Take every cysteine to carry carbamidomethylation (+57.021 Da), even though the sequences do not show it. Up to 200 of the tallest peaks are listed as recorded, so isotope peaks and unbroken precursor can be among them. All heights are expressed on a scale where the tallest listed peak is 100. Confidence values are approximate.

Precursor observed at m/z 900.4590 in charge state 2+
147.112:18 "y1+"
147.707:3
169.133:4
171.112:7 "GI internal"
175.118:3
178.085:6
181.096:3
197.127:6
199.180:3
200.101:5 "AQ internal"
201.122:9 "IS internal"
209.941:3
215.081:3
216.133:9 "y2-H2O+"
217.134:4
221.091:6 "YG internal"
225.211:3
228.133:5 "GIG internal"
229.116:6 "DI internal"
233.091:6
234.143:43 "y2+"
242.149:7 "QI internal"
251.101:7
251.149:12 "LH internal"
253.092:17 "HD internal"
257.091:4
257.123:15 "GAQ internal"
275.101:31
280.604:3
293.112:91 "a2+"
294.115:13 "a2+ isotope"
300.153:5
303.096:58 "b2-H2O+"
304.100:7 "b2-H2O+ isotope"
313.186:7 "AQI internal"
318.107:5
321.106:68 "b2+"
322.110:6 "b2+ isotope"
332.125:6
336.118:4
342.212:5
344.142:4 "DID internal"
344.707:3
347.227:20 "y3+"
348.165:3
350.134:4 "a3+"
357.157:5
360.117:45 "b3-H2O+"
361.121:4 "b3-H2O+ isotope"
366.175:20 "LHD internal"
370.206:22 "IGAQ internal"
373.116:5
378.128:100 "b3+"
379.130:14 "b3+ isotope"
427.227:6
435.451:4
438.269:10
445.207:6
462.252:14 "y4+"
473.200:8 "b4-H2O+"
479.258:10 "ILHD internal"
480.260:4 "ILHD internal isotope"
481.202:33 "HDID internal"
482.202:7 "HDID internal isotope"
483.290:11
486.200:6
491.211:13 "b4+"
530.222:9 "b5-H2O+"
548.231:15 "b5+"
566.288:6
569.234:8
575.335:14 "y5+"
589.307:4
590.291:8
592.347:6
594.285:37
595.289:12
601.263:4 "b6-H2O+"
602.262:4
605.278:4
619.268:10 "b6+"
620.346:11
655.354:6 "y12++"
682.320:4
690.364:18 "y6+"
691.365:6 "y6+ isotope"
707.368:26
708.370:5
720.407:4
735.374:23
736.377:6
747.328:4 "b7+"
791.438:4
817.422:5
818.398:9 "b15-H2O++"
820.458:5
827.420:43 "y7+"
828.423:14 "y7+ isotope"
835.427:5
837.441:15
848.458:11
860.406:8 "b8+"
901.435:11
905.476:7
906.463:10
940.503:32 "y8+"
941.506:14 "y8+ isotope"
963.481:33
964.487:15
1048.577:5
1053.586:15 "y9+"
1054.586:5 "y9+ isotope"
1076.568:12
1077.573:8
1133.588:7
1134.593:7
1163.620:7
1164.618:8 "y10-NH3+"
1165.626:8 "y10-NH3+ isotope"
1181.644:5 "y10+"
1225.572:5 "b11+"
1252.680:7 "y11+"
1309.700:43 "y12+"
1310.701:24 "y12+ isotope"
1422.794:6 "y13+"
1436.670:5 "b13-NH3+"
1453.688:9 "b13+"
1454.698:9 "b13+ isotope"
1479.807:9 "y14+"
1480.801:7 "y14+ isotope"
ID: [Acetyl]-DYGIGAQILHDIDISK, probability 70%
Precursor neutral mass: 1798.903 Da

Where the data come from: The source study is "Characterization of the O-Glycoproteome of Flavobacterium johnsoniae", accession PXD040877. The biological material was derived from Flavobacterium johnsoniae UW101. Conditions of this sample: strain: UW101; material: soluble fraction; extract: SDS-PAGE gel bands, trypsin digest. Cleaved with trypsin. Note that the instrument was Orbitrap Fusion Lumos.